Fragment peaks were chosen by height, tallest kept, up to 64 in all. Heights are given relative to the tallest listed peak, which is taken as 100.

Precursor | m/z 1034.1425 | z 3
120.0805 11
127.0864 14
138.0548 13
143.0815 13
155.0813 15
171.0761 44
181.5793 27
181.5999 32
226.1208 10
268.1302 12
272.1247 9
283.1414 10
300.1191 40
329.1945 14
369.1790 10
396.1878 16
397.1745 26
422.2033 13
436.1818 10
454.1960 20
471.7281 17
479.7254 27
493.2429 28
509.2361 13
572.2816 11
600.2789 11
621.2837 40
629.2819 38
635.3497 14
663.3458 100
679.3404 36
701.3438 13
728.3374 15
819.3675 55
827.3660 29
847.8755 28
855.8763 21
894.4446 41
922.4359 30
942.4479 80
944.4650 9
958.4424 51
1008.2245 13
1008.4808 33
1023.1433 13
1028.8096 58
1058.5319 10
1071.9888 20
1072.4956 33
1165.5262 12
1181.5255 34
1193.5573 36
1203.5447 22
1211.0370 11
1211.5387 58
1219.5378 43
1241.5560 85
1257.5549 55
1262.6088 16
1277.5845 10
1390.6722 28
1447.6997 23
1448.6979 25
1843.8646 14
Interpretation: GLP[Oxidation]GPPGAP[Oxidation]GPQGFQGP[Oxidation]PGEP[Oxidation]GEP[Oxidation]GASGPM[Oxidation]GPR
ID confidence: long shot, 10%
Runners-up: GLPGPP[Oxidation]GAP[Oxidation]GPQGFQGP[Oxidation]PGEP[Oxidation]GEP[Oxidation]GASGPM[Oxidation]GPR - long shot, 10%; GLPGP[Oxidation]PGAP[Oxidation]GPQGFQGPP[Oxidation]GEP[Oxidation]GEP[Oxidation]GASGPM[Oxidation]GPR - long shot, 10%; GLPGP[Oxidation]PGAP[Oxidation]GPQGFQGP[Oxidation]P[Oxidation]GEP[Oxidation]GEP[Oxidation]GASGPMGPR - long shot, 5%; other - likely, 65%
Fragment assignments, assuming the first:
663.3458: b8
1257.5549: y13
958.4424: y10
1219.5378: y25++
894.4446: y10-CH4SO
300.1191: internal GEP[Oxidation]
629.2819: y13++
1193.5573: y13-CH4SO
827.3660: y17++
1390.6722: b15
493.2429: internal P[Oxidation]GPPGA
479.7254: y10++
397.1745: internal P[Oxidation]PGE
1448.6979: b16 iso1
1447.6997: b16
855.8763: y18++
454.1960: internal PGEP[Oxidation]G
396.1878: internal P[Oxidation]GPQ
1262.6088: b14
329.1945: y3
635.3497: a8
1843.8646: b20
422.2033: internal P[Oxidation]GPPG
268.1302: internal P[Oxidation]GP
1211.0370: y25-NH3++
120.0805: imm(F)
600.2789: internal P[Oxidation]GPQGF
283.1414: internal GPQ
226.1208: internal PGA
1058.5319: b12

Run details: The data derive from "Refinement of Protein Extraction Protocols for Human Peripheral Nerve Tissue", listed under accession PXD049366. The sample analysed here came from Homo sapiens. Conditions of this sample: material: sural nerve tissue, fresh frozen; extract: RIPA buffer then 8 M urea, Bullet Blender; dose: 600 µg tissue. Cleaved with trypsin. Instrument: Orbitrap Eclipse; fragmentation: HCD.